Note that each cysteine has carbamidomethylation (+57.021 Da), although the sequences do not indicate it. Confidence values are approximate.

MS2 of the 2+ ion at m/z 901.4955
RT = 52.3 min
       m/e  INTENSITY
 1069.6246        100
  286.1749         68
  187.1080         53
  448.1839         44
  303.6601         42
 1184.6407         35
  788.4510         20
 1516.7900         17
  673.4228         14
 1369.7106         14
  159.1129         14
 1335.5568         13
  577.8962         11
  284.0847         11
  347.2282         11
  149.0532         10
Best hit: SVVFGQDPAIDALAASIK - 90%
Modifications: none; Elemental formula: C81H132N20O26; Theoretical neutral mass: 1800.9622 Da; Explained intensity: 79%; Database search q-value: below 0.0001; Precursor neutral mass: 1800.976 Da
Fragment annotation: [(347.2282, "y3"), (673.4228, "y7"), (788.4510, "y8"), (1069.6246, "y11"), (1184.6407, "y12"), (1516.7900, "y15"), (187.1080, "b2"), (286.1749, "b3"), (159.1129, "a2"), (448.1839, "int(FGQD)")]

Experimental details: The sample derives from Burkholderia sp. H5.7(2011). The sample: strain: SRS-46; genome: SAMN08567954; material: cells; treatment: untreated (no uranium); dose: 0 µM uranium; time: 1 day; medium: 4 M medium with 0.04% yeast extract. Protein cleavage by trypsin. Instrument | Q Exactive.